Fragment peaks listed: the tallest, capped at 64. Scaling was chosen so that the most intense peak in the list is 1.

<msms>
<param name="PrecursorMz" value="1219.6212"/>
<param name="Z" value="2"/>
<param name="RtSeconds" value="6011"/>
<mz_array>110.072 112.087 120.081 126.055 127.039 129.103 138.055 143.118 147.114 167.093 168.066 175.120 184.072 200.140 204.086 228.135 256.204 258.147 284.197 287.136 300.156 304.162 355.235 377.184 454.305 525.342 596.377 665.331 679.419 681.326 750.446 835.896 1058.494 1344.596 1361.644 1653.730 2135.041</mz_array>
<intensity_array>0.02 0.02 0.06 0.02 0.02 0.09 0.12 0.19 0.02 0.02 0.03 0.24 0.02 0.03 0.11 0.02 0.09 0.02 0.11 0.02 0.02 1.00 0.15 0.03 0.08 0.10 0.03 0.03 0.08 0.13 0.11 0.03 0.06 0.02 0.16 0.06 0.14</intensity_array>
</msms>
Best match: (cam)-LLAVAATAPPDAPNREEVFDER
Estimated confidence: weak
Measured neutral mass: 2437.228 Da
Peak identities: 112.087 = R-NH3 immonium, 120.081 = F immonium, 143.118 = a1, 175.120 = y1, 256.204 = a2, 284.197 = b2, 287.136 = y2-NH3, 304.162 = y2, 355.235 = b3, 454.305 = b4, 525.342 = b5, 596.377 = b6, 665.331 = y5, 679.419 = b7-H2O, 681.326 = y11++, 750.446 = b8-H2O, 835.896 = y14++, 1361.644 = y11

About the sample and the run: Organism of origin: Homo sapiens. Sample conditions: material: skin stratum corneum (tape strip); clinical group: actinic keratosis lesion. Protease used: trypsin. MS2 spectra: HCD, acquired on Q Exactive.